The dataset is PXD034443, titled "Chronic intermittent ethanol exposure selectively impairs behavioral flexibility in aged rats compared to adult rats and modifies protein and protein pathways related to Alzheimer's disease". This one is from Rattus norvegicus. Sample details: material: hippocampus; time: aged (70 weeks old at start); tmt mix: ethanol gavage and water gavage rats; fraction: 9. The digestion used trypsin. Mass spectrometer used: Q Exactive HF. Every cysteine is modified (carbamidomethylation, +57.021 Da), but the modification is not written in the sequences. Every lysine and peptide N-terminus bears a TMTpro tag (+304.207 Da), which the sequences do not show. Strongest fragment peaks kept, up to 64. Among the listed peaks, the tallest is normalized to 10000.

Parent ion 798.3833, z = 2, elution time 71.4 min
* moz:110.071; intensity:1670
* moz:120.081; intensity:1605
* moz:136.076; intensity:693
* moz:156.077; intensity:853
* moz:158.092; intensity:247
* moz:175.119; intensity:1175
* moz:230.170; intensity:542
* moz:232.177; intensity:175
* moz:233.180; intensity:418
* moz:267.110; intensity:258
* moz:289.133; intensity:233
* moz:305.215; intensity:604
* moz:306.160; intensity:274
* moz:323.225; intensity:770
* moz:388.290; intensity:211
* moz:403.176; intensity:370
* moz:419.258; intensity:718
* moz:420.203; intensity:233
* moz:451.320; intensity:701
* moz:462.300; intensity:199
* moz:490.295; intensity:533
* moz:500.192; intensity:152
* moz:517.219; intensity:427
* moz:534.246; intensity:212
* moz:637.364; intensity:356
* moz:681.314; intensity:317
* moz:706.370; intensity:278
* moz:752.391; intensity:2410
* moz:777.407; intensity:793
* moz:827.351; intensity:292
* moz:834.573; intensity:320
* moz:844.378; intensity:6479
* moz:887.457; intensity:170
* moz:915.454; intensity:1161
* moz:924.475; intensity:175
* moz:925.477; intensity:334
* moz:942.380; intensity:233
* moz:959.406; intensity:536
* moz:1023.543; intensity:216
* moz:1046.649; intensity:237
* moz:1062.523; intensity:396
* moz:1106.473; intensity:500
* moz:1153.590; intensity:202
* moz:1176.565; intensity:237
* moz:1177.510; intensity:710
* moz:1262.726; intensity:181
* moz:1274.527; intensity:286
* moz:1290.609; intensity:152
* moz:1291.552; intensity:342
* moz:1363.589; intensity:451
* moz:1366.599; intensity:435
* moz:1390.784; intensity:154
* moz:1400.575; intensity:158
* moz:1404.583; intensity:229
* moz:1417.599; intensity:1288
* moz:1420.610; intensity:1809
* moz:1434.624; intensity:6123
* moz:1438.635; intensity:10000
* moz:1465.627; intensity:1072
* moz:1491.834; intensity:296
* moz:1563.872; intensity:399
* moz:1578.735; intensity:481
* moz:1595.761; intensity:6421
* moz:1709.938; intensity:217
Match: NAFDYFNNMR (99%)
PTMs: only the fixed ones | Molecular formula: C65[13C]7H103N17[15N]2O20S | Error: -0.2 ppm | Order taken from the database: none
Peak identities: imm. F at 120.081, imm. Y at 136.076, y1-NH3 at 158.092, y1 at 175.119, y2-NH3 at 289.133, whole tag at 305.215, y2 at 306.160, y3-NH3 at 403.176, b1 at 419.258, y3 at 420.203, a2 at 462.300, b2 at 490.295, y4-NH3 at 517.219, y4 at 534.246, b3 at 637.364, y5 at 681.314, b4 at 752.391, y6-NH3 at 827.351, y6 at 844.378, a5 at 887.457, b5 at 915.454, y7-NH3 at 942.380, y7 at 959.406, b6 at 1062.523, y8 at 1106.473, b7 at 1176.565, y9 at 1177.510, b8 at 1290.609, precursor at 1595.761